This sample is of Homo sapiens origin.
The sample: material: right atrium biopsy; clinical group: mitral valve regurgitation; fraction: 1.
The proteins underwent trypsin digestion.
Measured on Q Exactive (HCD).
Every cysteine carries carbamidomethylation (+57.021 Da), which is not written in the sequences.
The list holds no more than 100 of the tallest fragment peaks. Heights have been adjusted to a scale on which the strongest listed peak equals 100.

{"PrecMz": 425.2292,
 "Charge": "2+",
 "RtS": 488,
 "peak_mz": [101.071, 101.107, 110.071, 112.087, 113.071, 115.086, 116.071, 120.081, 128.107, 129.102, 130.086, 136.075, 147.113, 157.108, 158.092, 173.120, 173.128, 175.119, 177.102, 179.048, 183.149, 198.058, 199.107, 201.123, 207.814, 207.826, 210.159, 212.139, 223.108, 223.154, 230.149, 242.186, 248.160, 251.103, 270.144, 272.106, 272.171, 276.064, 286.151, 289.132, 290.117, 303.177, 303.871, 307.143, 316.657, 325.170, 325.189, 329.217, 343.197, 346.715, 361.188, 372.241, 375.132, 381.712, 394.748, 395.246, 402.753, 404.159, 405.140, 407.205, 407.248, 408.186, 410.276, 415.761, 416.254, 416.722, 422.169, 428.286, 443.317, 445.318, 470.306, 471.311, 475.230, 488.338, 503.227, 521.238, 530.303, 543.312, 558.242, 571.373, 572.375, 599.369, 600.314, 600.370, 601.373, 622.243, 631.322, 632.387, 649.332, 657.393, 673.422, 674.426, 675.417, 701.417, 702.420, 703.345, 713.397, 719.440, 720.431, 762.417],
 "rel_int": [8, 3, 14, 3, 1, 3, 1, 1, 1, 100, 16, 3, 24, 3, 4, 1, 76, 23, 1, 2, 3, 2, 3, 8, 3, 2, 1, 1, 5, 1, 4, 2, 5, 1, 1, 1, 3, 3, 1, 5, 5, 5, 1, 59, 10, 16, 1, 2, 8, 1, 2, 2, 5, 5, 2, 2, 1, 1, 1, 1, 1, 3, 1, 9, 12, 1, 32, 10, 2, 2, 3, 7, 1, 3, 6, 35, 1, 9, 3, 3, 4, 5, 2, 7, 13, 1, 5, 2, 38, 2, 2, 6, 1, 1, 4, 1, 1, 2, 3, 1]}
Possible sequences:
1. SLKVN[Deamidated]CK [very strong, 99%]
Modifications: deamidation on N5 | Chemical formula: C35H64N10O12S | Calculated monoisotopic mass: 848.4426 Da | Precursor mass error: +1.5 ppm | Backbone bonds with an ion: 6 of 6 | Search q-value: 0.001 | Organism: Homo sapiens | Neutral mass: 848.444 Da | Order taken from the database: none
Annotation: 101.107 is imm(K) | 129.102 is y1-H2O | 130.086 is y1-NH3 | 147.113 is y1 | 173.128 is a2 | 201.123 is b2 | 242.186 is int LK | 276.064 is int N[Deamidated]C | 289.132 is y2-H2O | 290.117 is y2-NH3 | 307.143 is y2 | 316.657 is y5-NH3++ | 325.170 is y5++ | 329.217 is b3 | 343.197 is int KVN[Deamidated] | 375.132 is int VN[Deamidated]C | 381.712 is y6++ | 404.159 is y3-H2O | 405.140 is y3-NH3 | 410.276 is b4-H2O | 422.169 is y3 | 428.286 is b4 | 503.227 is y4-H2O | 521.238 is y4 | 543.312 is b5 | 649.332 is y5 | 703.345 is b6 | 762.417 is y6